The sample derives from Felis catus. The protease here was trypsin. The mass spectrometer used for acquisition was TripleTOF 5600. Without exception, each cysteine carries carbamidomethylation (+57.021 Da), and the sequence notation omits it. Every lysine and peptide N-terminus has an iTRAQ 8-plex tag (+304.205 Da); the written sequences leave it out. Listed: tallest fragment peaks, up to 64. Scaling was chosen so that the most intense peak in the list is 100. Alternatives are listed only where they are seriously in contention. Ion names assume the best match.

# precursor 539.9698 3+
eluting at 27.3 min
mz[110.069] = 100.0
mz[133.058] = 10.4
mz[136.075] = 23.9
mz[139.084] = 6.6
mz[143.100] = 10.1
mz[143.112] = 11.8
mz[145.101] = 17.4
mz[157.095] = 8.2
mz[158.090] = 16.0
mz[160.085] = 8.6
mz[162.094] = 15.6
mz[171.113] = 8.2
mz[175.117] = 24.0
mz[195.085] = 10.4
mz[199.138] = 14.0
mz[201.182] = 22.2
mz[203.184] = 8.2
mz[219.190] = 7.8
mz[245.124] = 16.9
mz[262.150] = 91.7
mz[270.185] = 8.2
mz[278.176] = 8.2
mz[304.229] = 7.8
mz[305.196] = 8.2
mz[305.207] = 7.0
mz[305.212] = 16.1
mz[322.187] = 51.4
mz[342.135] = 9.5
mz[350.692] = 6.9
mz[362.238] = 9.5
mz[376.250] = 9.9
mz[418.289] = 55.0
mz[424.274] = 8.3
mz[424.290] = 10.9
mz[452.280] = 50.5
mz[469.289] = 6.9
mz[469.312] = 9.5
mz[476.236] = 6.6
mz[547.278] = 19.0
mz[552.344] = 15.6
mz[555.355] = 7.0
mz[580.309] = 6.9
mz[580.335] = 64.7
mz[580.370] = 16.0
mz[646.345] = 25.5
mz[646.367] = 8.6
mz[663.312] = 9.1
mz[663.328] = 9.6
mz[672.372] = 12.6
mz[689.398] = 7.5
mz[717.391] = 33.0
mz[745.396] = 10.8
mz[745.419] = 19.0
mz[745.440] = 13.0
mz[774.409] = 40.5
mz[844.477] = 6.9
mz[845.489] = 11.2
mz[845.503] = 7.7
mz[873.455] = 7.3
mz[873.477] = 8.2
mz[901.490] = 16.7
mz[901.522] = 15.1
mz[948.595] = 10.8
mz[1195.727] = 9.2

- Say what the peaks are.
  175.117 y(1) +R, 262.150 y(2) +S, 476.236 y(4) +VD, 547.278 y(5) +A, 646.345 y(6) +V, 745.419 y(7) +V, 844.477 y(8) +V, 901.490 y(9) +G, 452.280 b(1) +F, 580.335 b(2) +Q, 717.391 b(3) +H, 774.409 b(4) +G, 873.477 b(5) +V, 158.090 y(1)-NH3, 245.124 y(2)-NH3, 350.692 b(3)-NH3++, 424.290 a(1), 552.344 a(2), 689.398 a(3), 845.489 a(5), 157.095 int GV, 171.113 int VA, 195.085 int HG, 110.069 immonium H, 305.207 whole tag

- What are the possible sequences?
  FQHGVVVAVDSR - confident

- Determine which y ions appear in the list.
  y1, y2, y4, y5, y6, y7, y8 and y9.

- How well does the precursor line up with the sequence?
  Calculated m/z 539.9720 implies an error of -4.1 ppm.